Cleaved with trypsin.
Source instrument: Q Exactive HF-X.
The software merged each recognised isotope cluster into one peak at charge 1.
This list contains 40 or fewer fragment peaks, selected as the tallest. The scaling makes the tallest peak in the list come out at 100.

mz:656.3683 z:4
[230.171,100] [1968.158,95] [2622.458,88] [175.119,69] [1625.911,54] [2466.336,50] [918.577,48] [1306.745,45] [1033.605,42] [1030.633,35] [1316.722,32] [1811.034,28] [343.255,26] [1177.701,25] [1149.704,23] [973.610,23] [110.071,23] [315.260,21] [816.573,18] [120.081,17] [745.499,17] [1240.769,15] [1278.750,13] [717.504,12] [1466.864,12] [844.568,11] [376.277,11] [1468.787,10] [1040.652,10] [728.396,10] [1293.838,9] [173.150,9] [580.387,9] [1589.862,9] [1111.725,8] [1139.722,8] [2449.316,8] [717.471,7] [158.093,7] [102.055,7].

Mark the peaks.
mz,ion
230.17,cleaved tag
2622.46,precursor
175.12,y1
918.58,y5
1306.75,b8
1033.61,y6
1030.63,b6
1316.72,y9
1177.70,b7
1149.70,a7
973.61,b5
816.57,a4
120.08,F immonium
745.50,b3
1278.75,a8
717.50,a3
844.57,b4
1589.86,b11
158.09,y1-NH3
102.06,E immonium

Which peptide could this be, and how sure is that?
[+229.1629]-K[+229.1629]GTVEGFEPADN[+0.9840]K[+229.1629]C[+57.0215]LLR
Certainty: 0.99

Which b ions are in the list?
b3, b4, b5, b6, b7, b8 and b11.

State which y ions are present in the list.
y1, y5, y6 and y9.

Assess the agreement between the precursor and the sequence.
The calculated value is m/z 656.3687, and the resulting error is -0.6 ppm.

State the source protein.
Signal recognition particle 14 kDa protein (SRP14, P37108), residues 43 to 59.